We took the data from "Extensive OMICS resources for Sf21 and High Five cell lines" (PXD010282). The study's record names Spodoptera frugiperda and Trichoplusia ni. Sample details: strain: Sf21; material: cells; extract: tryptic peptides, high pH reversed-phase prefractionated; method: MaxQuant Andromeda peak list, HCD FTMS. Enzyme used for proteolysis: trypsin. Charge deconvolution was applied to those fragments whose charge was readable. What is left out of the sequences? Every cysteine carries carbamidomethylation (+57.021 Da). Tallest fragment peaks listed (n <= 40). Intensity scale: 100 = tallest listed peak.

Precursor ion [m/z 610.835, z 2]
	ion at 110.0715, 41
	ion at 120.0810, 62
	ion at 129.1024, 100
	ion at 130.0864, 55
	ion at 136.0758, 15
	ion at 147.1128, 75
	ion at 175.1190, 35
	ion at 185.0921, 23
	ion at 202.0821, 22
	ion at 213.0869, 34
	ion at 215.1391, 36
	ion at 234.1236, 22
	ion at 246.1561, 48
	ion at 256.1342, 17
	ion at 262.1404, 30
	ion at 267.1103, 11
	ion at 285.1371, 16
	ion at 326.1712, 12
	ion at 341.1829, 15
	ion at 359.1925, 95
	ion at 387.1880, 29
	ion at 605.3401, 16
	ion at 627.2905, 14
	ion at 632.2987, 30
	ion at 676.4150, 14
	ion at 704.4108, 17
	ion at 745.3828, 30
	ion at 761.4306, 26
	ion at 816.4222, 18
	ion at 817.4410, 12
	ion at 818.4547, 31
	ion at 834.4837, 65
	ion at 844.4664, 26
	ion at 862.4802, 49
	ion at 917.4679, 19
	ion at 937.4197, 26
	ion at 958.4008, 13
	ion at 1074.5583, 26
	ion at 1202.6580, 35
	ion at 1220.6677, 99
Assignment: RVFTTVGTPDK
Match confidence: near certain
Intensity explained: 57%; Backbone bonds with an ion: 6 of 10; Observed mass: 1219.655 Da; Termini: one end was not made by the enzyme; Order not fixed by the main ion series: R1-T5
Peak annotations:
	ion at 110.0715, 41 ?
	ion at 120.0810, 62 immonium F
	ion at 129.1024, 100 y1-18
	ion at 130.0864, 55 y1-17
	ion at 136.0758, 15 ?
	ion at 147.1128, 75 y1
	ion at 175.1190, 35 ?
	ion at 185.0921, 23 ?
	ion at 202.0821, 22 ?
	ion at 213.0869, 34 ?
	ion at 215.1391, 36 ?
	ion at 234.1236, 22 ?
	ion at 246.1561, 48 ?
	ion at 256.1342, 17 ?
	ion at 262.1404, 30 y2
	ion at 267.1103, 11 ?
	ion at 285.1371, 16 ?
	ion at 326.1712, 12 ?
	ion at 341.1829, 15 y3-18
	ion at 359.1925, 95 y3
	ion at 387.1880, 29 ?
	ion at 605.3401, 16 b5
	ion at 627.2905, 14 ?
	ion at 632.2987, 30 ?
	ion at 676.4150, 14 a6
	ion at 704.4108, 17 b6
	ion at 745.3828, 30 ?
	ion at 761.4306, 26 b7
	ion at 816.4222, 18 ?
	ion at 817.4410, 12 ?
	ion at 818.4547, 31 ?
	ion at 834.4837, 65 a8
	ion at 844.4664, 26 b8-18
	ion at 862.4802, 49 b8
	ion at 917.4679, 19 ?
	ion at 937.4197, 26 ?
	ion at 958.4008, 13 ?
	ion at 1074.5583, 26 b10
	ion at 1202.6580, 35 ?
	ion at 1220.6677, 99 parent